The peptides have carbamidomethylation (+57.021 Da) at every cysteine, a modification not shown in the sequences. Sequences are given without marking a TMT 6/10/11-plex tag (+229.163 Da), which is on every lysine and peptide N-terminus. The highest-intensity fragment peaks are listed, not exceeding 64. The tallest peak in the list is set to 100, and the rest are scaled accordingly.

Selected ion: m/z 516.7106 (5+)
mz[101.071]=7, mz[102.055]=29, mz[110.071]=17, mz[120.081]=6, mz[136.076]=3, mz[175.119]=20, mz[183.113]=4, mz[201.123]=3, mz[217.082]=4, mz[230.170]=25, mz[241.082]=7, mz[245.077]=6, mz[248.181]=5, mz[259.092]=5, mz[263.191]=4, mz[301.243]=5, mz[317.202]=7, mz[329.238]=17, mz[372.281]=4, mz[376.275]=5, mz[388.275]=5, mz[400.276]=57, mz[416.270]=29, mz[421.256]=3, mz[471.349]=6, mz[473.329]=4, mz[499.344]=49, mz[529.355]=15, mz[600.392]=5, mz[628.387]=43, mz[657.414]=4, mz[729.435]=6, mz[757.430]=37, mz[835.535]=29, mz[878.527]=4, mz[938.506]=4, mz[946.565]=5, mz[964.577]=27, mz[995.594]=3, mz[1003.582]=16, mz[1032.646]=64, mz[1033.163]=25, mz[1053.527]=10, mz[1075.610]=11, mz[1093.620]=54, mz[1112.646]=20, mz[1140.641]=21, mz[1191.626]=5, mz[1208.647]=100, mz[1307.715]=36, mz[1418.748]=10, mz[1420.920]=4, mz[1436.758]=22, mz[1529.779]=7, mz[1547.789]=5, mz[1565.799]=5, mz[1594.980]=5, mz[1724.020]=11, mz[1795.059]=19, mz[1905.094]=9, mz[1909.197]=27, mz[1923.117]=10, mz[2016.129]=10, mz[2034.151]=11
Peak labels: 101.071 [Q immonium], 102.055 [E immonium], 110.071 [H immonium], 175.119 [y1], 230.170 [intact tag], 317.202 [b1], 388.275 [a2], 416.270 [b2], 421.256 [y5-NH3(2+)], 529.355 [b3], 657.414 [b4], 995.594 [y6], 1594.980 [y9], 1724.020 [y10], 1795.059 [y11], 1905.094 [y12-H2O], 1923.117 [y12], 2034.151 [y13-NH3]
Sequence: SVIQQAEEKLHTPQKR
Certainty: very strong
Modifications: only the fixed ones | Intensity explained: 22% | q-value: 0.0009 | Source protein: Palmdelphin (PALMD, Q9NP74) | Protein's organism: Homo sapiens | Neutral mass: 2578.517 Da | Order not fixed by the main ion series: E8-L10, H11-K15

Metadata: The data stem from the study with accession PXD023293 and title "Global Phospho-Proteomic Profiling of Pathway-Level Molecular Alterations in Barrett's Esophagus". The sample was prepared from Homo sapiens. Sample conditions: material: esophageal biopsy; multiplexed: Barrett's esophagus, paired adjacent normal and non-Barrett's control biopsies. The sample was digested using trypsin. Spectra from Q Exactive HF-X. Where isotope peaks gave a fragment's charge, it was converted to its singly charged m/z.